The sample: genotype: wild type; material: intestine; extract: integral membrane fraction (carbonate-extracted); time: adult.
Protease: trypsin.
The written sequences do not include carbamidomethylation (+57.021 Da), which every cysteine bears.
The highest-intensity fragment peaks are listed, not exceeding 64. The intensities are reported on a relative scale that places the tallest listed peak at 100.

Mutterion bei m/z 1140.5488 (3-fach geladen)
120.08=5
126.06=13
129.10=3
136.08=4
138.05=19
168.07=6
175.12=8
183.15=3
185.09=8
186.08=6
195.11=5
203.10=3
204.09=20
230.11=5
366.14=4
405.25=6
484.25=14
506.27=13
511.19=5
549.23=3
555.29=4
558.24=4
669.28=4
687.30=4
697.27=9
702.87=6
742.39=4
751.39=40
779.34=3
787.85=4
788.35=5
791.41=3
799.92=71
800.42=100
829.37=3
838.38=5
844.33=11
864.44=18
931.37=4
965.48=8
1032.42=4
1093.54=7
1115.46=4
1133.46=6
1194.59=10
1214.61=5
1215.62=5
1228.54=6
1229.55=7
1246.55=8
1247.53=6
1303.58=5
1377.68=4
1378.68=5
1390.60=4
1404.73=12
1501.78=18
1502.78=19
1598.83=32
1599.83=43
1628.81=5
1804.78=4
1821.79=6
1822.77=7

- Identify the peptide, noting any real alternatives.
  - DSGNHWFSTTLGSTTTQPPPITQTPNFPSFR | 0.99

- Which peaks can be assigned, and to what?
  120.08: F immonium
175.12: y1
185.09: int(PS)
195.11: int(PP)
203.10: int(TT)
230.11: int(TQ)
405.25: int(PPPI)
506.27: y4
511.19: b5
558.24: b10-H2O(2+)
697.27: b6
702.87: y12(2+)
742.39: y13-H2O(2+)
751.39: y13(2+)
787.85: b15-H2O(2+)
788.35: b15-NH3(2+)
791.41: y14-NH3(2+)
799.92: y14(2+)
800.42: y14(2+) iso1
838.38: b16-H2O(2+)
844.33: b7
864.44: y7
931.37: b8
965.48: y8
1032.42: b9
1093.54: y9
1115.46: b10-H2O
1133.46: b10
1194.59: y10
1228.54: b11-H2O
1229.55: b11-H2O iso1
1246.55: b11
1303.58: b12
1390.60: b13
1404.73: y12
1501.78: y13
1502.78: y13 iso1
1598.83: y14
1599.83: y14 iso1
1804.78: b17-NH3
1821.79: b17

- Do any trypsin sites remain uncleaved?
  No site was missed.

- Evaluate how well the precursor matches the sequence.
  Theoretical m/z = 1140.5479, thus error = +0.8 ppm.

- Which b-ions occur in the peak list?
  b5, b6, b7, b8, b9, b10, b11, b12, b13 and b17.